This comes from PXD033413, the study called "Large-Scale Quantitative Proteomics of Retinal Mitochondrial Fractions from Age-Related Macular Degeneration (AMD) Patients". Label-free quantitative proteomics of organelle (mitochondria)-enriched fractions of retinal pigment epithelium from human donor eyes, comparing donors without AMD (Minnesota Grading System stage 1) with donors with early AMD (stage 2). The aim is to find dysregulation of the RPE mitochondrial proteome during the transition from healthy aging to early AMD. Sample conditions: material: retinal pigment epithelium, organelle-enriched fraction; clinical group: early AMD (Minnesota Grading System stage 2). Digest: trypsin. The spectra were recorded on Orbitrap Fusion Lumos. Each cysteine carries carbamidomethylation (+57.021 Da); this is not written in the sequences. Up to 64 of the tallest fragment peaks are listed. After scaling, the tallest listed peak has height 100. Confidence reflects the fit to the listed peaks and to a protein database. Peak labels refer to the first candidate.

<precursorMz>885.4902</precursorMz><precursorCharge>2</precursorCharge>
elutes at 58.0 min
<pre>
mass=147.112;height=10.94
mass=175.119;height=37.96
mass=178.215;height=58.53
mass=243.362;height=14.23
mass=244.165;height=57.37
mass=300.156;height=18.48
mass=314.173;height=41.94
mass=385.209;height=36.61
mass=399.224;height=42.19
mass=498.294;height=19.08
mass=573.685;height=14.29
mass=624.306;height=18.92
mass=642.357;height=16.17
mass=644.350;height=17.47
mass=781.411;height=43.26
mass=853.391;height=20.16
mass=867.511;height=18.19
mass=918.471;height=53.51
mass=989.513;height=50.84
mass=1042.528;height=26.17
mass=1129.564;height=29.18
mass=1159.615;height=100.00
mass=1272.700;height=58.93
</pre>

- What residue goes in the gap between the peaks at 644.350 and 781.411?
  The step is 137.061; histidine (H) has residue mass 137.059 and matches it.

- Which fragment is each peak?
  {"175.119": "y1", "644.350": "y6", "781.411": "y7", "918.471": "y8", "989.513": "y9", "1159.615": "y11", "1272.700": "y12", "314.173": "b3", "385.209": "b4", "498.294": "b5", "300.156": "int. DAI", "399.224": "int. VDAI"}

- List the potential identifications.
  VVDAILGLAHHGNGQLR
Match confidence: near certain

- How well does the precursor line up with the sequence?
  The mass error is -2.1 ppm, as the calculated m/z is 885.4921.